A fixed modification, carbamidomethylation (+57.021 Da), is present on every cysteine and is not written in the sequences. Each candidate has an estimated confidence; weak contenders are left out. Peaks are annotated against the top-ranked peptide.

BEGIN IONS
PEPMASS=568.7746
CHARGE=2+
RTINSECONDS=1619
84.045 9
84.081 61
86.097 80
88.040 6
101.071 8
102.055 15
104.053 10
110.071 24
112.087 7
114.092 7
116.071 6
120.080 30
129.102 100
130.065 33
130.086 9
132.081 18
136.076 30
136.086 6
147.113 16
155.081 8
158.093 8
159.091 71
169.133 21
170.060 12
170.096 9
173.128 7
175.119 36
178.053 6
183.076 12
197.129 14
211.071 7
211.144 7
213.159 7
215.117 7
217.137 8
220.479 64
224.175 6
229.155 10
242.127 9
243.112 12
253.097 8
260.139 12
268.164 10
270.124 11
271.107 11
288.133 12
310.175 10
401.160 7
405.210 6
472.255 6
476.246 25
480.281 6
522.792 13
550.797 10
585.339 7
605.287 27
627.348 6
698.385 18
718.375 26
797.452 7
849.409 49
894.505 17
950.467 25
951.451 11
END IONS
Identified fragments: {"175.119": "y1", "405.210": "y3", "476.246": "y4", "605.287": "y5", "718.375": "y6", "849.409": "y7", "950.467": "y8", "288.133": "b2", "158.093": "y1-NH3", "270.124": "b2-H2O", "401.160": "b3-H2O", "260.139": "a2", "84.045": "imm. E-H2O", "86.097": "imm. L/I", "102.055": "imm. E", "104.053": "imm. M", "112.087": "imm. R-NH3", "159.091": "imm. W"}
Best match: WTMLEATER
Posterior probability: 0.99
Modifications: none
Chemical formula: C49H77N13O16S
Precursor error: +1.3 ppm
Explained intensity: 38%
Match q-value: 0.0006
Residues whose order the peaks leave open: T7-E8

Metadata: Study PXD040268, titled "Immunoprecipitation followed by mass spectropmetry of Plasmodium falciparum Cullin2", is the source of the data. The analysed material came from Plasmodium falciparum 3D7. The study identifies interaction partners of Plasmodium falciparum Cullin-2 by anti-HA immunoprecipitation and mass spectrometry. Parasites expressing HA-tagged Cullin-2 (cDDHA knock-in, kept on trimethoprim) were compared with wild-type parasite control immunoprecipitates in three experiments. Experimental condition: material: asexual blood-stage parasites (saponin-isolated); extract: anti-HA immunoprecipitate. The enzyme used for digestion was trypsin. Spectra were acquired by HCD fragmentation; the instrument was Q Exactive HF.